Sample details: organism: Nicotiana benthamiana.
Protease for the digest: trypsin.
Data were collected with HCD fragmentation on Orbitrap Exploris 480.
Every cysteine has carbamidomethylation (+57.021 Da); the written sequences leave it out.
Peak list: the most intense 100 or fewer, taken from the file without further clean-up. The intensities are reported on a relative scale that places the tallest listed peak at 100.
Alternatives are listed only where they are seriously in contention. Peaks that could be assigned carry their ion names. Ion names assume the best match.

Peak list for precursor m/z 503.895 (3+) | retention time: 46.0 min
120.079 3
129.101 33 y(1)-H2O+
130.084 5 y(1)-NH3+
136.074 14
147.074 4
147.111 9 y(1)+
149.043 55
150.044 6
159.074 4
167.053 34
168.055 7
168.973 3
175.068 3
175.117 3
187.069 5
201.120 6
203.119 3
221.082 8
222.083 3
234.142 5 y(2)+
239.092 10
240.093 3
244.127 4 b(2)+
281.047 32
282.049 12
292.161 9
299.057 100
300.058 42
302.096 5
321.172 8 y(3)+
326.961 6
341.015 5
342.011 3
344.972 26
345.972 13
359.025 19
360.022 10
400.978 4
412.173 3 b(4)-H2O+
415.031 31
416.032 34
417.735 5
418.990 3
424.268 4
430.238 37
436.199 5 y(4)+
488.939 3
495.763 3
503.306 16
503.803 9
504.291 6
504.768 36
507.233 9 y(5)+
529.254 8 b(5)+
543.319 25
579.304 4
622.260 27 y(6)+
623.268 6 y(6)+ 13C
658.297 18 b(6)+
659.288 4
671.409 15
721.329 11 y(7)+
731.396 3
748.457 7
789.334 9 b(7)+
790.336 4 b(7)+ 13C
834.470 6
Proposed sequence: KDADVEMVDADSSK [0.99]
PTMs: none
Calculated mass: 1508.6665 Da
Matched intensity: 19%
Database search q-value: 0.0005
Order not fixed by the main ion series: K1-D2, A3-V5
Looks chimeric with: SSYKLPSAR (2+), giving 175.068 b(2)+; 175.117 y(1)+; 430.238 y(4)+; 543.319 y(5)+; 579.304 b(5)+; 671.409 y(6)+; 834.470 y(7)+